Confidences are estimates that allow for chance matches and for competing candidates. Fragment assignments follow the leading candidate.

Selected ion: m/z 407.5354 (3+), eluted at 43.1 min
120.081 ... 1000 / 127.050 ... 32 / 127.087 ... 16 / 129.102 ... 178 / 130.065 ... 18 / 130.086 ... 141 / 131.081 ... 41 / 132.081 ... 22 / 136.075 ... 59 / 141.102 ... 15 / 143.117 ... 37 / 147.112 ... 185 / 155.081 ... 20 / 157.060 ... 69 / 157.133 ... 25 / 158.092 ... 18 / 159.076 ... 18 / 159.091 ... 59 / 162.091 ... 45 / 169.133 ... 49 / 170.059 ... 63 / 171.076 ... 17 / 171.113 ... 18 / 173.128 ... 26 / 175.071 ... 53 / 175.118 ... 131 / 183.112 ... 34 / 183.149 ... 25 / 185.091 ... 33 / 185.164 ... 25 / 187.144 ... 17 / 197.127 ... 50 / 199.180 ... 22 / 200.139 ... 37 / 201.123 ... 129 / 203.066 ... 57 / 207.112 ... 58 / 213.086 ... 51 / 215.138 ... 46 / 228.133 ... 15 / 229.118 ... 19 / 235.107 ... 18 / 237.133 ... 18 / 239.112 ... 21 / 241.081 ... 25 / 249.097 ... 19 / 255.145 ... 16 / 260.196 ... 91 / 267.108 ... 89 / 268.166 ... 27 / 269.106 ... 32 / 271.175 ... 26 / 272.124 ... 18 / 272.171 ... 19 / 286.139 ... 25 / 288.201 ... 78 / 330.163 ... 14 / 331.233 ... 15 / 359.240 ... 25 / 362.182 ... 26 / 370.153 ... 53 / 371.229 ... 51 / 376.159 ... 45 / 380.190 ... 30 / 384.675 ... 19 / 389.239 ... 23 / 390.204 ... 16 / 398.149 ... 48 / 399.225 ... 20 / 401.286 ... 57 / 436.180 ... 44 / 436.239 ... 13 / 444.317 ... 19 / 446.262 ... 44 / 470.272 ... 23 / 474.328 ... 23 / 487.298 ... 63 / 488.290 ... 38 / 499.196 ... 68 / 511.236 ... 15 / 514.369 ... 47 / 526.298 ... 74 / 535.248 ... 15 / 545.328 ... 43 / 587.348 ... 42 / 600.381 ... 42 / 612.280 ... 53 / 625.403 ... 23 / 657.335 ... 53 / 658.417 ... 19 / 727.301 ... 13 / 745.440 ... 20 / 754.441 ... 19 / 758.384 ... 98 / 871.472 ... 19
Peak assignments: 147.112: y1 +K; 260.196: y2 +L; 389.239: y3 +E; 526.298: y4 +H; 657.335: y5 +M; 758.384: y6 +T; 871.472: y7 +L; 436.239: y7(2+); 235.107: b2 +FS; 129.102: y1-H2O; 130.086: y1-NH3; 371.229: y3-H2O; 207.112: a2; 330.163: internal DLT; 362.182: internal HEL-H2O; 370.153: internal TMH; 380.190: internal HEL; 398.149: internal MHE; 499.196: internal TMHE; 120.081: imm F
Ranked matches:
1. FSDLTMHELK 99%
Modifications: none | Elemental formula: C54H85N13O17S | Monoisotopic mass: 1219.5907 Da | Explained intensity: 46% | Bond coverage: 8 of 9 | Protein match: Transcription elongation factor SPT5 (Supt5h, O55201) | Protein positions: 501-510 | Residues whose order the peaks leave open: F1-S2

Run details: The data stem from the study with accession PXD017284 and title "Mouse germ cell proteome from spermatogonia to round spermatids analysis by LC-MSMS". The analysed material came from Mus musculus. Conditions of this sample: material: male germ cells; fraction: fraction 2. Digestion of the proteins employed trypsin. Acquisition: HCD on Q Exactive HF.